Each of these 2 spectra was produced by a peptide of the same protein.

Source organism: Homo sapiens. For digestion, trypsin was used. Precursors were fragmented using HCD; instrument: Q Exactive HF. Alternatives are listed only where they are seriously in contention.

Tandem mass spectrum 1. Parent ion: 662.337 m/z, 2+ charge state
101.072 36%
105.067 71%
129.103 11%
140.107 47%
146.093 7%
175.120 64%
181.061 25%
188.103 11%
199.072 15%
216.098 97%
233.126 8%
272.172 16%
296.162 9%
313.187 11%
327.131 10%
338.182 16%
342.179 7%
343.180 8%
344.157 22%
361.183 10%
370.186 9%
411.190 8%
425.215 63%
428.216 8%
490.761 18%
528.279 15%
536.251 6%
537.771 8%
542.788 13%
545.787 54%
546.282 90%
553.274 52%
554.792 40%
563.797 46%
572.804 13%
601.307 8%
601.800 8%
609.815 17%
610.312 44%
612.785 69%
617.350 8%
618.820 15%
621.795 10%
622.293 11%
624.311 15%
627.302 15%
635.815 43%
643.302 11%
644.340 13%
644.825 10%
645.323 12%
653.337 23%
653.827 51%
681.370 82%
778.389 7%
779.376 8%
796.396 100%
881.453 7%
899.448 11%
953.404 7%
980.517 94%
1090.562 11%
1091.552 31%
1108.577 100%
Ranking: {"SQQK(prop)DKQSYR": "highly likely, 90%"}
What each peak is:
175.120 y1
338.182 y2
425.215 y3
553.274 y4
681.370 y5
796.396 y6
980.517 y7
490.761 y7++
1108.577 y8
554.792 y8++
618.820 y9++
216.098 b2
344.157 b3
528.279 b4
643.302 b5
536.251 y4-NH3
778.389 y6-H2O
779.376 y6-NH3
1090.562 y8-H2O
1091.552 y8-NH3
545.787 y8-H2O++
546.282 y8-NH3++
609.815 y9-H2O++
610.312 y9-NH3++
199.072 b2-NH3
327.131 b3-NH3
881.453 b7-H2O
188.103 a2
653.337 precursor-H2O++
653.827 precursor-NH3++
313.187 int(QK(prop))
428.216 int(QK(prop)D)
101.072 Q immonium

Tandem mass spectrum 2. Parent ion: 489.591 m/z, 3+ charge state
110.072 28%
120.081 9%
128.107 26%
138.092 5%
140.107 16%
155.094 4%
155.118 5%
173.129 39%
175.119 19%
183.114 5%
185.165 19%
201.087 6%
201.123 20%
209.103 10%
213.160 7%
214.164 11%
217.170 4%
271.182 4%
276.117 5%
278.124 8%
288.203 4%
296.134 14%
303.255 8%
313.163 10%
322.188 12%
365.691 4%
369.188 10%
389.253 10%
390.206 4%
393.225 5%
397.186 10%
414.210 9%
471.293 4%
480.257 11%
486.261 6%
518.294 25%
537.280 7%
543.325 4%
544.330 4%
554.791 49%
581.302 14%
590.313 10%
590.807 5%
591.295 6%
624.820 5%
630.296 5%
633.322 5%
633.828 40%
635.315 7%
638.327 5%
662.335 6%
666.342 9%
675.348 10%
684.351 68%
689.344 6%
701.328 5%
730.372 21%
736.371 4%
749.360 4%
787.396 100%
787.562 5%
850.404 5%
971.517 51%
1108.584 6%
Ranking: {"VTSAHK(prop)GPDETLR": "highly likely, 90%"}
What each peak is:
175.119 y1
288.203 y2
389.253 y3
518.294 y4
633.322 y5
730.372 y6
365.691 y6++
787.396 y7
971.517 y8
486.261 y8++
1108.584 y9
554.791 y9++
590.313 y10++
633.828 y11++
684.351 y12++
201.123 b2
581.302 y10-H2O++
624.820 y11-H2O++
675.348 y12-H2O++
183.114 b2-H2O
173.129 a2
209.103 int(AH)
278.124 int(SAH-H2O)
296.134 int(SAH)
322.188 int(HK(prop))
393.225 int(AHK(prop))
397.186 int(TSAH)
480.257 int(SAHK(prop))
110.072 H immonium

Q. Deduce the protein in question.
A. Bifunctional phosphoribosylaminoimidazole carboxylase/phosphoribosylaminoimidazole succinocarboxamide synthetase (PAICS, P22234).

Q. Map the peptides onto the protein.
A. SQQKDKQSYR (223-232), VTSAHKGPDETLR (299-311).

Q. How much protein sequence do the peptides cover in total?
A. 23 of 425 residues (5%).